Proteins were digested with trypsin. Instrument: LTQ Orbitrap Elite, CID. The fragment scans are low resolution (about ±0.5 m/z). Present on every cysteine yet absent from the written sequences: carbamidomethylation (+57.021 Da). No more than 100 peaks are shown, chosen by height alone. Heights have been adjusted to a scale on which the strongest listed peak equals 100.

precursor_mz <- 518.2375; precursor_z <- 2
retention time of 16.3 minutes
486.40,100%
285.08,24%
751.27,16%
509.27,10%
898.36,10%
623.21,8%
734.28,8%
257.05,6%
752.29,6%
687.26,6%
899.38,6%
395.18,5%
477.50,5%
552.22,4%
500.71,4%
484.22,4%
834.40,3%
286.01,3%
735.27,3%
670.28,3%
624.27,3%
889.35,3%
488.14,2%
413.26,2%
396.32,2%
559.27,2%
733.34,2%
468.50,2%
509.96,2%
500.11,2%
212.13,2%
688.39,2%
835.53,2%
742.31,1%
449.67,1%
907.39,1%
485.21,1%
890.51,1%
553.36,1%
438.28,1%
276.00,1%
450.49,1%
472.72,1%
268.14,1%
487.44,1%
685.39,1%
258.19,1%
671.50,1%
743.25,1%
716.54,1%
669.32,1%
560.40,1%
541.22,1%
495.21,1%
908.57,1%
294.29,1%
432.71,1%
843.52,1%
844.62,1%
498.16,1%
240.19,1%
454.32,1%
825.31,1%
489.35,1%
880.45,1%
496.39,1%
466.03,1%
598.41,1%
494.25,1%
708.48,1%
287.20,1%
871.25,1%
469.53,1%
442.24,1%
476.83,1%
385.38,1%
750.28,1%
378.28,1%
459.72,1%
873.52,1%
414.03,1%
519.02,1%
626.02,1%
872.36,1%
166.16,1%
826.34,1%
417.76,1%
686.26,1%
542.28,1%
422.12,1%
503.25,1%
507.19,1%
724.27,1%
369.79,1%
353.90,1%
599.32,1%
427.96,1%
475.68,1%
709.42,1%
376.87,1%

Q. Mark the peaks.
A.
552.22 y6
623.21 y7 +A
751.27 y8 +Q
898.36 y9 +F
285.08 b2 +HF
413.26 b3 +Q
484.22 b4 +A
889.35 b9
733.34 y8-H2O
734.28 y8-NH3
395.18 b3-H2O
257.05 a2
509.27 parent-H2O++
485.21 b4 isotope
553.36 y6 isotope
624.27 y7 isotope
735.27 y8-NH3 isotope
752.29 y8 isotope
890.51 b9 isotope
899.38 y9 isotope

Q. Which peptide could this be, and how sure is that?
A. HFQAGGSGM[Oxidation]K [0.99]

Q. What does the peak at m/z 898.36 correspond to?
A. The annotation at m/z 898.36 is y9, which stands for the last 9 residues (FQAGGSGMK), charge 1+.

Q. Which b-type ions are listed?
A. b2, b3, b4 and b9.

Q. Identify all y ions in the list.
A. y6, y7, y8 and y9.